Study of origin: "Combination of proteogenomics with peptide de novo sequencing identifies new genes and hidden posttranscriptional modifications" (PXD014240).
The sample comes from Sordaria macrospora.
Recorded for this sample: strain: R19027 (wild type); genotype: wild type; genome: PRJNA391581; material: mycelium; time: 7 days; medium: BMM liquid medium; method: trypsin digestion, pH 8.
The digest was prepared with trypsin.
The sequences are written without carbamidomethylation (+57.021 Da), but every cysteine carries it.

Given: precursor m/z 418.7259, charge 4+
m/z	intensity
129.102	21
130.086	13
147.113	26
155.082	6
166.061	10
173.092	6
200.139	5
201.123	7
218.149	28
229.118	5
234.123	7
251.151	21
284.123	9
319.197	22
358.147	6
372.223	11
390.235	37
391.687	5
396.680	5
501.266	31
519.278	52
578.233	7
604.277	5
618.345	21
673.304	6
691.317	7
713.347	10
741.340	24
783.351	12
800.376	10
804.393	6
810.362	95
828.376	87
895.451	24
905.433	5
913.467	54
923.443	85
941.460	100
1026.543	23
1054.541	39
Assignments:
m/z 147.113: y1 +K
m/z 218.149: y2 +A
m/z 319.197: y3 +T
m/z 390.235: y4 +A
m/z 519.278: y5 +E
m/z 618.345: y6 +V
m/z 251.151: b2 +IH
m/z 604.277: b5 +SHE
m/z 741.340: b6 +H
m/z 828.376: b7 +S
m/z 941.460: b8 +L
m/z 1054.541: b9 +I
m/z 129.102: y1-H2O
m/z 130.086: y1-NH3
m/z 200.139: y2-H2O
m/z 201.123: y2-NH3
m/z 372.223: y4-H2O
m/z 501.266: y5-H2O
m/z 229.118: b4-H2O++
m/z 810.362: b7-H2O
m/z 923.443: b8-H2O
m/z 713.347: a6
m/z 800.376: a7
m/z 913.467: a8
m/z 1026.543: a9
m/z 155.082: int. AT-H2O
m/z 173.092: int. AT
Rank 1: IHSHEHSLIVEATAK
Match confidence: 0.99
PTMs: none
Calculated mass: 1670.8740 Da
Precursor mass error: +0.3 ppm
Explained intensity: 89%
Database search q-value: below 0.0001
Protein match: Phosphoribosylglycinamide formyltransferase (SMACR_01524, A0A8S8ZE10)
Species: Sordaria macrospora
Residues the ladder does not order: I1-H2, S3-E5